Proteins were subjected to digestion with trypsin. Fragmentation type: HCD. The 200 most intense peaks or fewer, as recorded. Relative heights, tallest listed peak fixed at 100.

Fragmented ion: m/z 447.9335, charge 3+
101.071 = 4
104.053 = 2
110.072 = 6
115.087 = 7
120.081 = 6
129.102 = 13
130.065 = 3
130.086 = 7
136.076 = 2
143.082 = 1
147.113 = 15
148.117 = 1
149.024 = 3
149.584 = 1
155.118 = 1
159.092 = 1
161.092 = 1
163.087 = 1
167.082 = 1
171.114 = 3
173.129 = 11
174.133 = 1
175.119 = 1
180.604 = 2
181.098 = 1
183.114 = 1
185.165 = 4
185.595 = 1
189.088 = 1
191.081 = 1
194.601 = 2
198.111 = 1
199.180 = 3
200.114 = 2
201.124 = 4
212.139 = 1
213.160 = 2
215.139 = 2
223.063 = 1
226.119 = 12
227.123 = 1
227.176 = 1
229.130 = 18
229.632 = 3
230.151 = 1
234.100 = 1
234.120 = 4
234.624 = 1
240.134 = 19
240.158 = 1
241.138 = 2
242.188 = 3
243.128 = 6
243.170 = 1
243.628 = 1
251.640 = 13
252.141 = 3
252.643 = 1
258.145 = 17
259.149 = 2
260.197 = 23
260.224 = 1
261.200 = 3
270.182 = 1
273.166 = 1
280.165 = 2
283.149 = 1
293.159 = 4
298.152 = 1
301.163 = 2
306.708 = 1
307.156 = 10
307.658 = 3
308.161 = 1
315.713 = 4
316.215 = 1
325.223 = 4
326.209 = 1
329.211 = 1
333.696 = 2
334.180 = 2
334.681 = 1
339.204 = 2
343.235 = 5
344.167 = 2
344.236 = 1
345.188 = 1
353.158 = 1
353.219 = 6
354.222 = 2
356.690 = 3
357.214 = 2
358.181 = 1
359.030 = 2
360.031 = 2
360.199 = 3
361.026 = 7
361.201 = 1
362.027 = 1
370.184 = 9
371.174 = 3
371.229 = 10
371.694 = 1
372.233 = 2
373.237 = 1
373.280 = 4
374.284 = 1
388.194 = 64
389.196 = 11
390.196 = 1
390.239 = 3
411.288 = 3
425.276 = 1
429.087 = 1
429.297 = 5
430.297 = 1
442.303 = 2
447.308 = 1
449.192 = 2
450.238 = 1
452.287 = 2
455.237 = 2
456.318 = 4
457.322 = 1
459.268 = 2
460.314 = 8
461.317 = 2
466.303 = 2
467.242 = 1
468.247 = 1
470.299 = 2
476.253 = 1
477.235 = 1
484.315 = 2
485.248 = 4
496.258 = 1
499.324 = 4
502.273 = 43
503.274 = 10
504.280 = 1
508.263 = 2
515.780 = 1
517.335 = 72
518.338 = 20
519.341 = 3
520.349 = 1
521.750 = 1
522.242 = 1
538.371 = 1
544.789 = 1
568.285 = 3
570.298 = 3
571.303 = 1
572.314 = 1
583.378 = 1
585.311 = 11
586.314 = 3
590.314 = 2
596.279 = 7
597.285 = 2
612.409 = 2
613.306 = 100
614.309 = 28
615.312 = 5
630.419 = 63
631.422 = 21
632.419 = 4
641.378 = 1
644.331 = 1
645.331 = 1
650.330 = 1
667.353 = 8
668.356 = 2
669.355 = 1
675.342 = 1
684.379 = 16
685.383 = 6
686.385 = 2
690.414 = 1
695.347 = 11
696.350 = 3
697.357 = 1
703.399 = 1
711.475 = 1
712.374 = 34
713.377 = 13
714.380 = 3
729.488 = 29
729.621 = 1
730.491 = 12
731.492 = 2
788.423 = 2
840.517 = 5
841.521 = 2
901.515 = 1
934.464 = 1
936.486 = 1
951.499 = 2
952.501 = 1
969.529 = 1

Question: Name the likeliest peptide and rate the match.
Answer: [Carbamyl]-RTSPQVLGSILK [0.99]

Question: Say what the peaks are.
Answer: 101.071 = Q immonium, 129.102 = y1-H2O, 130.086 = y1-NH3, 147.113 = y1, 148.117 = y1 13C, 161.092 = int. TS-CO, 171.114 = int. LG, 173.129 = int. SI-CO, 174.133 = int. SI-CO 13C, 183.114 = int. SI-H2O, 185.165 = int. VL-CO, 185.595 = b3-H2O^2, 189.088 = int. TS, 194.601 = b3^2, 199.180 = int. IL-CO, 200.114 = b1, 201.124 = int. SI, 213.160 = int. VL, 226.119 = int. PQ, 227.123 = int. PQ 13C, 227.176 = int. IL, 234.120 = b4-H2O^2, 234.624 = b4-H2O^2 13C, 240.134 = int. LGS-H2O, 241.138 = int. LGS-H2O 13C, 242.188 = y2-H2O, 243.128 = b4^2, 243.170 = y2-NH3, 243.628 = b4^2 13C, 258.145 = int. LGS, 259.149 = int. LGS 13C, 260.197 = y2, 261.200 = y2 13C, 270.182 = int. VLG, 273.166 = a2, 283.149 = b2-H2O, 298.152 = b5-H2O^2, 301.163 = b2, 306.708 = y6-H2O^2, 307.156 = b5^2, 307.658 = b5^2 13C, 308.161 = b5^2 13C2, 315.713 = y6^2, 316.215 = y6^2 13C, 356.690 = b6^2, 357.214 = int. VLGS, 360.199 = a3, 361.201 = a3 13C, 370.184 = b3-H2O, 371.229 = int. LGSI, 372.233 = int. LGSI 13C, 373.237 = int. LGSI 13C2, 373.280 = y3, 374.284 = y3 13C, 388.194 = b3, 389.196 = b3 13C, 390.196 = b3 13C2, 442.303 = y4-H2O, 460.314 = y4, 461.317 = y4 13C, 476.253 = b9-H2O^2, 485.248 = b4, 499.324 = y5-H2O, 517.335 = y5, 518.338 = y5 13C, 519.341 = y5 13C2, 520.349 = y5 13C3, 585.311 = a5, 586.314 = a5 13C, 596.279 = b5-NH3, 597.285 = b5-NH3 13C, 612.409 = y6-H2O, 613.306 = b5, 614.309 = b5 13C, 615.312 = b5 13C2, 630.419 = y6, 631.422 = y6 13C, 684.379 = a6, 685.383 = a6 13C, 686.385 = a6 13C2, 695.347 = b6-NH3, 696.350 = b6-NH3 13C, 697.357 = b6-NH3 13C2, 711.475 = y7-H2O, 712.374 = b6, 713.377 = b6 13C, 714.380 = b6 13C2, 729.488 = y7, 730.491 = y7 13C, 731.492 = y7 13C2, 840.517 = y8-NH3, 841.521 = y8-NH3 13C, 951.499 = b9-H2O, 952.501 = b9-H2O 13C

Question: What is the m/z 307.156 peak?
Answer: At m/z 307.156: b5^2, corresponding to the first 5 residues (RTSPQ), charge 2+.

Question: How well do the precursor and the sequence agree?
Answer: The computed m/z is 447.9331; the error is therefore +0.8 ppm.